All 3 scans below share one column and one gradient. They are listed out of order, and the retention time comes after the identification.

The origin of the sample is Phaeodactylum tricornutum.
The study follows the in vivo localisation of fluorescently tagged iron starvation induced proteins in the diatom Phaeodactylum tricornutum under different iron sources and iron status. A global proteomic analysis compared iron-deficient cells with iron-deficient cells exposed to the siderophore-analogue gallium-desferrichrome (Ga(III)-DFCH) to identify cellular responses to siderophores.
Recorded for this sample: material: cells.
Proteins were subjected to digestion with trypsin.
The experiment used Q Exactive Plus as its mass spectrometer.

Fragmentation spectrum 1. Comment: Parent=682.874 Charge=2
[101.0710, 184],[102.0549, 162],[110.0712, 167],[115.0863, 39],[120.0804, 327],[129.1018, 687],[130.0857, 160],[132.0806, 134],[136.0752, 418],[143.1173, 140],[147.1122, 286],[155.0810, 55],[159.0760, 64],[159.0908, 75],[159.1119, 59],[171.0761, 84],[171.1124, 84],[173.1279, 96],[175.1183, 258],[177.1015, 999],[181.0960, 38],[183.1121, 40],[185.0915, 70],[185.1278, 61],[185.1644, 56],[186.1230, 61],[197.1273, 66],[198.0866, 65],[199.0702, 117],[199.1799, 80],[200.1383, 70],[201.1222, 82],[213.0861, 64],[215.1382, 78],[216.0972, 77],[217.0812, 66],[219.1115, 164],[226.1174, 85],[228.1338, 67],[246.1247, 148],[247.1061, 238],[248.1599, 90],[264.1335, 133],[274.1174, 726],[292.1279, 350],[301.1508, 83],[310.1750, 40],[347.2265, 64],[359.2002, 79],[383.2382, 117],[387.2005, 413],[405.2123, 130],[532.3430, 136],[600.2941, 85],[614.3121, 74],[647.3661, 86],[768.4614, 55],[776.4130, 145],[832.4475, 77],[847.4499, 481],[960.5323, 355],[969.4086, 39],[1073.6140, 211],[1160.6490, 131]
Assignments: y1 +K = 147.1122, y2 +T = 248.1599, y3 +V = 347.2265, y5 +GK = 532.3430, y6 +D = 647.3661, y7 +E = 776.4130, y8 +A = 847.4499, y9 +I = 960.5323, y10 +L = 1073.6140, y11 +S = 1160.6490, b2 +(cam)-FS = 292.1279, b3 +L = 405.2123, y1-H2O = 129.1018, y1-NH3 = 130.0857, b2-H2O = 274.1174, b3-H2O = 387.2005, a1 = 177.1015, a2 = 264.1335, int. SL-CO = 173.1279, int. SL-H2O = 183.1121, int. IA = 185.1278, int. GK = 186.1230, int. SL = 201.1222, int. DGK = 301.1508, Imm-E = 102.0549, Imm-F = 120.0804
Assignment: (cam)-FSLIAEDGKVTK
Conf.: 85%
Next best: none of these (15%)
tR = 37.2 min

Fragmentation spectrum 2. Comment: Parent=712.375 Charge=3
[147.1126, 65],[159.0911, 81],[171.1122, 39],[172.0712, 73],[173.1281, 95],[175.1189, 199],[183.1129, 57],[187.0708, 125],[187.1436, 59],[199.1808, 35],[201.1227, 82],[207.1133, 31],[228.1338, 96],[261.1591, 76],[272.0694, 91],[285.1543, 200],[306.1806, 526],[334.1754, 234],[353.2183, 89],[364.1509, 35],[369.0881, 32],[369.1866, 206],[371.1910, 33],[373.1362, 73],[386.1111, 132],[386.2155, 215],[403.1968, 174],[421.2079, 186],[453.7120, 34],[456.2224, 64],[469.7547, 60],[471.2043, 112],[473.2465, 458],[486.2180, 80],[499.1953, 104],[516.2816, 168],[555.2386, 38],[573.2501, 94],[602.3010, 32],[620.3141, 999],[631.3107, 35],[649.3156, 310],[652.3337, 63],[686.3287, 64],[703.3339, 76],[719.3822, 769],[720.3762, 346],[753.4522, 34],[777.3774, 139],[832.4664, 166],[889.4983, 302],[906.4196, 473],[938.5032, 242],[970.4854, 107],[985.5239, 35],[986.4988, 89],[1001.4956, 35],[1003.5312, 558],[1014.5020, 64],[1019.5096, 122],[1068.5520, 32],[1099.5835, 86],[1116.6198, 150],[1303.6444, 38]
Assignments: y1 +R = 175.1189, y3 +PN = 386.2155, y4 +S = 473.2465, y5 +F = 620.3141, y6 +V = 719.3822, y7 +L = 832.4664, y9 +NG = 1003.5312, y10 +I = 1116.6198, b1 +(cam)-L = 171.1122, b2 +Y = 334.1754, b3 +S = 421.2079, b5 +LD = 649.3156, b7 +AG = 777.3774, b8 +E = 906.4196, b9 +I = 1019.5096, b12 +ING = 1303.6444, y3-NH3 = 369.1866, y4-NH3 = 456.2224, y5-H2O = 602.3010, y9-H2O = 985.5239, y9-NH3 = 986.4988, y10-NH3 = 1099.5835, b3-H2O = 403.1968, b4-H2O = 516.2816, b5-H2O = 631.3107, b9-H2O = 1001.4956, a2 = 306.1806, int. NG = 172.0712, int. SL-CO = 173.1281, int. SL-H2O = 183.1129, int. DA = 187.0708, int. SL = 201.1227, int. IN = 228.1338, int. ING = 285.1543, int. AGEI = 371.1910, int. DAGE = 373.1362
Assignment: (cam)-LYSLDAGEIINGLVFSPNR
Conf.: 85%
Next best: none of these (15%)
tR = 83.5 min

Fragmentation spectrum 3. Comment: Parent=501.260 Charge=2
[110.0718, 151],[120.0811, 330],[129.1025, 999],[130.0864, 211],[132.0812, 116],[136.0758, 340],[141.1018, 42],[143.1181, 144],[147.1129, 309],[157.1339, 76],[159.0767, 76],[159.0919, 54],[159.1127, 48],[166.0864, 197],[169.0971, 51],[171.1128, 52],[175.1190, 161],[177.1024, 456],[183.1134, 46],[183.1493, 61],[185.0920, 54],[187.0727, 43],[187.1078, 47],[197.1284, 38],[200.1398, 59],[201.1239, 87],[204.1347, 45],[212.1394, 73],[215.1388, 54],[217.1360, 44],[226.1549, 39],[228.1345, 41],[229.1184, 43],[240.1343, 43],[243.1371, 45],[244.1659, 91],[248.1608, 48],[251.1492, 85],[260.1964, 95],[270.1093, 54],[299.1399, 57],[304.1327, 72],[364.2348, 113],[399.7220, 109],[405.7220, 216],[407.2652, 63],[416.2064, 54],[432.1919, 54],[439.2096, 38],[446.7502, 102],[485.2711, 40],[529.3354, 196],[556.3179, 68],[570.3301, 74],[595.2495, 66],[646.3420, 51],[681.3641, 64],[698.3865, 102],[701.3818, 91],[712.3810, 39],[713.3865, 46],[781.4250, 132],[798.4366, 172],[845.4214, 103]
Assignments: y1 +K = 147.1129, y2 +I = 260.1964, y3 +F = 407.2652, y4 +Y = 570.3301, y5 +Q = 698.3865, y6 +M(ox) = 845.4214, b2 +(cam)-VM(ox) = 304.1327, b3 +Q = 432.1919, b4 +Y = 595.2495, y1-NH3 = 130.0864, y5-NH3 = 681.3641, y6-CH4SO = 781.4250, b2-CH4SO = 240.1343, a1 = 129.1025, Imm-F = 120.0811, Imm-Y = 136.0758
Assignment: (cam)-VM(ox)QYFIK
Conf.: 90%
tR = 34.3 min